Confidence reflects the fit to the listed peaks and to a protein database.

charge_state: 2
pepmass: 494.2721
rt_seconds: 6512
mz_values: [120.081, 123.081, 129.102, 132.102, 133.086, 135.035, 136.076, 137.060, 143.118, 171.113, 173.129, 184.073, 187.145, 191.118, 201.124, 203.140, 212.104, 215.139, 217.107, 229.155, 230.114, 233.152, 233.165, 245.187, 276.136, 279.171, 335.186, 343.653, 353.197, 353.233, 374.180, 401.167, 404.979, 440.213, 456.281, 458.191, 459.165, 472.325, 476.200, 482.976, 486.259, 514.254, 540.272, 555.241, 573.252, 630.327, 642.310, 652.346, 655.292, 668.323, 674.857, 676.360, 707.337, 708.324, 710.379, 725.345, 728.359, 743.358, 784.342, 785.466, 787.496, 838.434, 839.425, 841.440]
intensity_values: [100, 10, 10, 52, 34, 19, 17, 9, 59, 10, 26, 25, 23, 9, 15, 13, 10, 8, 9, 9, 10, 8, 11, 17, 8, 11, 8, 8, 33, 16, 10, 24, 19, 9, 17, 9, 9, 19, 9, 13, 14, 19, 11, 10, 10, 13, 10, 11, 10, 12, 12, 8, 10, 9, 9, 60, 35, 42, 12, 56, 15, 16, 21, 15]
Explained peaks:
* 132.10 = y1
* 245.19 = y2
* 171.11 = b2
* 401.17 = b4
* 514.25 = b5
* 642.31 = b6
* 743.36 = b7
* 456.28 = y4-H2O
* 725.35 = b7-H2O
* 838.43 = b8-H2O
* 143.12 = a2
* 486.26 = a5
Best match: GLDDIQTLI
Chance of being right: 99%
Modifications: none; Precursor mass error: +1.2 ppm; Explained intensity: 29%; Backbone bonds with an ion: 6 of 8; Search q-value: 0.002; Protein: tRNA (guanine(27)-N(2))-dimethyltransferase (TRMT1L, Q7Z2T5); Species: Homo sapiens; Measured neutral mass: 986.530 Da; Stretches of unproven order: G1-L2

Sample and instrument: The origin of the sample is Homo sapiens. Recorded for this sample: material: primary tumor tissue (colon); clinical group: gastrointestinal stromal tumor; extract: HLA class I peptides (W6/32 immunoprecipitation). No protease was added before measurement. The peptides were measured on Orbitrap Ascend.